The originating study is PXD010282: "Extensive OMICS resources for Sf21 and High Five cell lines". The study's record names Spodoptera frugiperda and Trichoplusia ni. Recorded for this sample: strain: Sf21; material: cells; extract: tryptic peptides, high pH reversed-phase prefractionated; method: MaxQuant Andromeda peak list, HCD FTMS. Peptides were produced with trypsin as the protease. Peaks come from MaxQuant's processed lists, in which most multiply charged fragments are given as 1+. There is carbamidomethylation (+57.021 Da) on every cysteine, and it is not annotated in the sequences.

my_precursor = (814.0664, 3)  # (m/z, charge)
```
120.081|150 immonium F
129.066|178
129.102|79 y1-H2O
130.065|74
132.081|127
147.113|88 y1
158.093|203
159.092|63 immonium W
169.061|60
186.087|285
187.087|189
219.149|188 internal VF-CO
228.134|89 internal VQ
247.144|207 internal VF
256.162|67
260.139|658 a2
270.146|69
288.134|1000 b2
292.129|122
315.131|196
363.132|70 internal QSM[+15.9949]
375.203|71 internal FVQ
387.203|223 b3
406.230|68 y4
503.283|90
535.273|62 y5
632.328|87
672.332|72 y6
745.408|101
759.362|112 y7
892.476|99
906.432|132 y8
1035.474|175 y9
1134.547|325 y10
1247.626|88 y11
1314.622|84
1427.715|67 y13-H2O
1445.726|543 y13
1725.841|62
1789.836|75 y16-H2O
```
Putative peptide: TWVFVQSM[+15.9949]PTIVEFSHETASK
Certainty: 99%
Modified residues: oxidation on M8; Bond coverage: 12 of 20; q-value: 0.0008; Measured neutral mass: 2439.177 Da